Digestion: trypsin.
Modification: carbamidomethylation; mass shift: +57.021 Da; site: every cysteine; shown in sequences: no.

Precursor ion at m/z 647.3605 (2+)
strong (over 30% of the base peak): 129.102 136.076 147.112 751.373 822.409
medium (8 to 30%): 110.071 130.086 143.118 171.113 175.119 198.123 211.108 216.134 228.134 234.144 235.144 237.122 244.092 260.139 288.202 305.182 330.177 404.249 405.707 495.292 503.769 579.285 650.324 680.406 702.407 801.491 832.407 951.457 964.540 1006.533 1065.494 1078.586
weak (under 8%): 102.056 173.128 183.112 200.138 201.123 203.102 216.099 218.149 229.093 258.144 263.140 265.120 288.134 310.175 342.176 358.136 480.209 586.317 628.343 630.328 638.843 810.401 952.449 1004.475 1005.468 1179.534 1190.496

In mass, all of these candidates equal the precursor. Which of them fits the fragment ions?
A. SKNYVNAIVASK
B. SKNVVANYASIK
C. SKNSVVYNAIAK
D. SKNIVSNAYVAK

Answer: A
Matching b and y ions: 9 for A, 5 for B, 6 for C and 6 for D.

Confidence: 99%
Labelled peaks:
ion	m/z
y1-H2O	129.102
y1-NH3	130.086
imm(Y)	136.076
y1	147.112
b2-H2O	198.123
b2	216.134
y2	234.144
internal VAS	258.144
y3	305.182
b3	330.177
y4	404.249
p-NH3^2	638.843
y7	702.407
y9	964.540
y10	1078.586
Probable co-eluting peptide: INNEATAQFER (2+), giving y1 175.119, b2 228.134, b3 342.176, y4 579.285, y5 650.324, y6 751.373, y7 822.409, y9 1065.494, y10 1179.534